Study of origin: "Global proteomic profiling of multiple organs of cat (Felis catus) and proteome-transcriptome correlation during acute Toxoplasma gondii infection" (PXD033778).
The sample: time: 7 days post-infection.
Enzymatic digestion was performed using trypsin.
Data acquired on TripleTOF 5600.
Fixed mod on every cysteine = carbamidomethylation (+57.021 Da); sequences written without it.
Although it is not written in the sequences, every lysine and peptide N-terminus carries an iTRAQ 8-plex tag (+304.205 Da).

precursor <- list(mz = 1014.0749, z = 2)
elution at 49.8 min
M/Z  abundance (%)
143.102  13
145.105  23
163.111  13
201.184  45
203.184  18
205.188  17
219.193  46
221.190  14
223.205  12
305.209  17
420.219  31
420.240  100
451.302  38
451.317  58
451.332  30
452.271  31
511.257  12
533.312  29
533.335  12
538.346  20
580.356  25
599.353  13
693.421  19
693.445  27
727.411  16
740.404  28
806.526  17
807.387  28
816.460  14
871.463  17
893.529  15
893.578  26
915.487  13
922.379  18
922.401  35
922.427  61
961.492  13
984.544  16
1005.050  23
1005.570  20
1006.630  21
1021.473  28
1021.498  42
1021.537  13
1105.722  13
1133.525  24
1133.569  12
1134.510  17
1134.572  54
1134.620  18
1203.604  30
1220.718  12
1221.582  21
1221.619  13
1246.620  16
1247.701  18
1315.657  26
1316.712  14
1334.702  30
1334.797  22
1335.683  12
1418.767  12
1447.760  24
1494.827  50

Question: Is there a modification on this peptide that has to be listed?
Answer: No, nothing to report.

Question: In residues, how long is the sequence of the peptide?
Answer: Length: 12 residues.

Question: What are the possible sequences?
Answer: DICNDVLSLLEK [90%]

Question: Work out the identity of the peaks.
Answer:
- 420.240: b1+
- 451.317: y1+
- 580.356: y2+
- 693.445: y3+
- 806.526: y4+
- 807.387: b4+
- 893.578: y5+
- 922.427: b5+
- 1005.050: p-H2O++
- 1005.570: p-NH3++
- 1006.630: y6+
- 1021.498: b6+
- 1105.722: y7+
- 1134.572: b7+
- 1203.604: b8-H2O+
- 1220.718: y8+
- 1221.619: b8+
- 1334.702: b9+
- 1334.797: y9+
- 1447.760: b10+
- 1494.827: y10+

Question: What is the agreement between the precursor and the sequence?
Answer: Calculated m/z 1014.0688 implies an error of +6.0 ppm.

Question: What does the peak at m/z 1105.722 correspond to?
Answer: Ion: y7+. m/z: 1105.722. Corresponds to the last 7 residues (VLSLLEK), charge 1+.

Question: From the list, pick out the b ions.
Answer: b1, b4, b5, b6, b7, b8, b9 and b10.

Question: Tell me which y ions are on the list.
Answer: y1, y2, y3, y4, y5, y6, y7, y8, y9 and y10.